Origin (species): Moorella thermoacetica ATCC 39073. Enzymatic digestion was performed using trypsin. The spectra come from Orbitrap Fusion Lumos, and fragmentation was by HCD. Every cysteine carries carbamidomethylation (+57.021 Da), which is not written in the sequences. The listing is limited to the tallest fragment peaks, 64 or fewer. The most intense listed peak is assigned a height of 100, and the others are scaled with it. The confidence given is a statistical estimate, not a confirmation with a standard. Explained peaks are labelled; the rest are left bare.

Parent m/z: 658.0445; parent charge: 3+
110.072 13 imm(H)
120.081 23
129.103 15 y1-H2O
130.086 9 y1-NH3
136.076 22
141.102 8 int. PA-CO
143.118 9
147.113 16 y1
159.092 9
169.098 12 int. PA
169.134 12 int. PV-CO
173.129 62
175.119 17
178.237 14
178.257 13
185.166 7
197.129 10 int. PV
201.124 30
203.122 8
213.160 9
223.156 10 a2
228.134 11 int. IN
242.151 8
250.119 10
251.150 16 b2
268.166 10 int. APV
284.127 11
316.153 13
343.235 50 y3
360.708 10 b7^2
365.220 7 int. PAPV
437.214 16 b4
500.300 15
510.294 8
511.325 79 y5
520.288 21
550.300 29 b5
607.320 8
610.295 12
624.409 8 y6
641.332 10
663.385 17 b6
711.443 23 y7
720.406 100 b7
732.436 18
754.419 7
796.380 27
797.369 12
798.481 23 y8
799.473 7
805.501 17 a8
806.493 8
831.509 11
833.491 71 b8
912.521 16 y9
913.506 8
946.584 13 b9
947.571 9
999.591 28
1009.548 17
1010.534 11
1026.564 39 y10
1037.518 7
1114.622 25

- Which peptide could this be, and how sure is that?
  HLADILGLINNSSLPAPVK
Chance of being right: 0.99
Further peaks fit a co-eluting peptide: TVDPAVLEMLVK/2 at m/z 657.87, with 201.124: b2, 316.153: b3, 732.436: y6, 831.509: y7, 999.591: y9, 1114.622: y10